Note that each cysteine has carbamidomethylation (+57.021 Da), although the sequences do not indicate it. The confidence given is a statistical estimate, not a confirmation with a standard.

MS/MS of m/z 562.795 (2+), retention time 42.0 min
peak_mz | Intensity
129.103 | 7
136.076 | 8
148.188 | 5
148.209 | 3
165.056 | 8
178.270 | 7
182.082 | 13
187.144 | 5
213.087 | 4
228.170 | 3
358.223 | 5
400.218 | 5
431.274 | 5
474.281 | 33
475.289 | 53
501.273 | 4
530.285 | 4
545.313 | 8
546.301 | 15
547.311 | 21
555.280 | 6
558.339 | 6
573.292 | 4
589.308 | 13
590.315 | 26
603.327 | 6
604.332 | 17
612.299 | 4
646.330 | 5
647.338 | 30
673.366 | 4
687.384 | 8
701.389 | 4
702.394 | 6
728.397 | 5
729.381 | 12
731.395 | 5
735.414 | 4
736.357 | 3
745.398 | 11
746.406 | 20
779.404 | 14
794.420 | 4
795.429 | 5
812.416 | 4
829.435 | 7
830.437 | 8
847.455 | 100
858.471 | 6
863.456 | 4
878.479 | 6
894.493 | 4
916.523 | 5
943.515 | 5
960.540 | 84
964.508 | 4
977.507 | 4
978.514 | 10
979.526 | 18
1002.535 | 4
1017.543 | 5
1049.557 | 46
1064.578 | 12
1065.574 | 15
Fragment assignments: y1 at 182.082 | y7 at 795.429 | y8 at 894.493 | z7 at 779.404 | z8 at 878.479 | z9 at 979.526 | b5 at 573.292 | b7 at 729.381 | b8 at 830.437 | b9 at 943.515 | c4 at 475.289 | c5 at 590.315 | c6 at 647.338 | c7 at 746.406 | c8 at 847.455 | c9 at 960.540 | y9-NH3 at 978.514 | b2-H2O at 213.087 | b5-H2O at 555.280 | b6-H2O at 612.299 | b8-H2O at 812.416 | c4-H at 474.281 | c5-H at 589.308 | c6-H at 646.330 | c7-H at 745.398 | a7 at 701.389 | internal VK at 228.170 | internal VKDG at 400.218 | immonium Y at 136.076
Sequence: ETVKDGVTLY - confident, 99%
Modified residues: none
Matched intensity: 65%
Cleavages seen: 9 of 9
Protein match: Structural maintenance of chromosomes flexible hinge domain-containing protein 1 (SMCHD1, A6NHR9)
Residues: 89-98
Species: Homo sapiens
Measured neutral mass: 1123.575 Da

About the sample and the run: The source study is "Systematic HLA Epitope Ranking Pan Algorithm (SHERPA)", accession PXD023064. Organism of origin: Homo sapiens. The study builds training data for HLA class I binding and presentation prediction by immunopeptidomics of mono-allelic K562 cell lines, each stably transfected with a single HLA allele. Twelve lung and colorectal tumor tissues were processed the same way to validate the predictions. No digest: the peptides were measured without adding a protease. Acquired on Orbitrap Fusion Lumos with EThcD.